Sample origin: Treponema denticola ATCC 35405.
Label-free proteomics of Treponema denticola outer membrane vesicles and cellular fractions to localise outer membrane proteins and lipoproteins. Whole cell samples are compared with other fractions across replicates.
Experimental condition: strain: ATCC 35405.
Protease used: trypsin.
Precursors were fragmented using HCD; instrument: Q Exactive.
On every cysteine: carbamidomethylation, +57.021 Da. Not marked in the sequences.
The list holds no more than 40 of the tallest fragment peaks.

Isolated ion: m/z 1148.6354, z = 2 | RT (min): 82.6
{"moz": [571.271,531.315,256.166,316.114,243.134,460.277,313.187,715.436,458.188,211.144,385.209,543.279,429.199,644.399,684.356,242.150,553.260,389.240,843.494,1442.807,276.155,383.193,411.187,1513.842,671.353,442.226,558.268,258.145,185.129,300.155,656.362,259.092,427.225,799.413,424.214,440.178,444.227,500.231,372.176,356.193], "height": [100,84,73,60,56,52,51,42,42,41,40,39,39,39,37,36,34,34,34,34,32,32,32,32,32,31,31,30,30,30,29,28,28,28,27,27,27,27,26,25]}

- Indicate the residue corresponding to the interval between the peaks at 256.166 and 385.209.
  Observed 129.043, residue mass 129.043, matched to glutamate (E).

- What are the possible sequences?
  AAIEEGIVAGGGLAMIQAIAALEK
Posterior probability: 99%

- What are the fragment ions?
  276.155 → y2 +EK
389.240 → y3 +L
460.277 → y4 +A
531.315 → y5 +A
644.399 → y6 +I
715.436 → y7 +A
843.494 → y8 +Q
1442.807 → y15
1513.842 → y16 +A
256.166 → b3 +AAI
385.209 → b4 +E
571.271 → b6 +EG
684.356 → b7 +I
258.145 → y2-H2O
553.260 → b6-H2O
543.279 → a6
656.362 → a7
185.129 → int(AI)
242.150 → int(IQ)
243.134 → int(IE)
259.092 → int(EE)
300.155 → int(EGI)
313.187 → int(IQA)
316.114 → int(EEG)
372.176 → int(IEE)
429.199 → int(IEEG)
444.227 → int(AMIQ)

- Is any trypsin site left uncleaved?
  No site was missed.

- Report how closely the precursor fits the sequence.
  Since the calculated m/z is 1148.6327, the error works out to +2.4 ppm.